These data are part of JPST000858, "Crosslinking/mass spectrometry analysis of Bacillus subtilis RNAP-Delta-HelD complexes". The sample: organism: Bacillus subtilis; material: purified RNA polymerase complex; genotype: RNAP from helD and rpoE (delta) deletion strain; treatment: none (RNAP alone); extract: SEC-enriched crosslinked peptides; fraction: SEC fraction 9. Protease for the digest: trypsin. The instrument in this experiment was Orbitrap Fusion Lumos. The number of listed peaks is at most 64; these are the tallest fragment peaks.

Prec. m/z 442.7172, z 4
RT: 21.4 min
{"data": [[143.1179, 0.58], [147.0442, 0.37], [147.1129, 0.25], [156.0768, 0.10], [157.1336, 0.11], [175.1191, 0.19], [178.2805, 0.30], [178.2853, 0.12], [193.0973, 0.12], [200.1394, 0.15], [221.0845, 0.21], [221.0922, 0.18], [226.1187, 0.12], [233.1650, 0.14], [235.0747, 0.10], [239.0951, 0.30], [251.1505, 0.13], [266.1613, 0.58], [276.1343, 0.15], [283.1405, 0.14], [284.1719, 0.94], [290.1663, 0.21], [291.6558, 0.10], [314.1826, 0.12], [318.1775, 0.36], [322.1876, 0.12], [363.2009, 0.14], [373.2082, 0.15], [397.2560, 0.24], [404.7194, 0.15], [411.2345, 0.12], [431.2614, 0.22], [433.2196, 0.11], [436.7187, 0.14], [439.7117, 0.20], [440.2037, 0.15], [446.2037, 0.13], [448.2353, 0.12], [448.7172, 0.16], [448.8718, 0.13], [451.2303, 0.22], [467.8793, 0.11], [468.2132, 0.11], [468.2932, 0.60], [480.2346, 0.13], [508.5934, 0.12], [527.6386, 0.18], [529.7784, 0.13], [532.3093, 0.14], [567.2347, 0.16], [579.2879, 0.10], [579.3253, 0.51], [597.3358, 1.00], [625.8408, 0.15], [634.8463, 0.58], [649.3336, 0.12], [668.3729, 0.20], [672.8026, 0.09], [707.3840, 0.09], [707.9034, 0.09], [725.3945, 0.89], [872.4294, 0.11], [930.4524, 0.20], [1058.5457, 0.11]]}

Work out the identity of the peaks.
[(147.1129, "y(1)"), (193.0973, "a(2)"), (221.0922, "b(2)"), (235.0747, "internal SM[Oxidation]"), (251.1505, "internal IH"), (266.1613, "y(2)-18"), (276.1343, "internal FQ"), (284.1719, "y(2)"), (290.1663, "y(5)-18^2"), (322.1876, "internal AIH"), (363.2009, "y(7)^2"), (397.2560, "y(3)"), (404.7194, "y(8)-64^2"), (436.7187, "y(8)^2"), (439.7117, "b(8)-18^2"), (440.2037, "b(8)-17^2"), (446.2037, "b(4)-17"), (448.2353, "y(9)-64^2"), (448.7172, "b(8)^2"), (451.2303, "internal EAIH"), (468.2932, "y(4)"), (480.2346, "y(9)^2"), (579.3253, "y(5)-18"), (597.3358, "y(5)"), (668.3729, "y(6)"), (707.3840, "y(7)-18"), (725.3945, "y(7)"), (872.4294, "y(8)")]

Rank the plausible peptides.
1. YGNKFQASM[Oxidation]GAEAIHK (99%)

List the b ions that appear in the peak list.
b2 and b8.

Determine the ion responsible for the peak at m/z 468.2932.
mz=468.2932; ion=y(4); description=the last 4 residues (AIHK), charge 1+

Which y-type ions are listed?
y1, y2, y3, y4, y5, y6, y7, y8 and y9.

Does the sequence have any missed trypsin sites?
Yes, 1: after K4.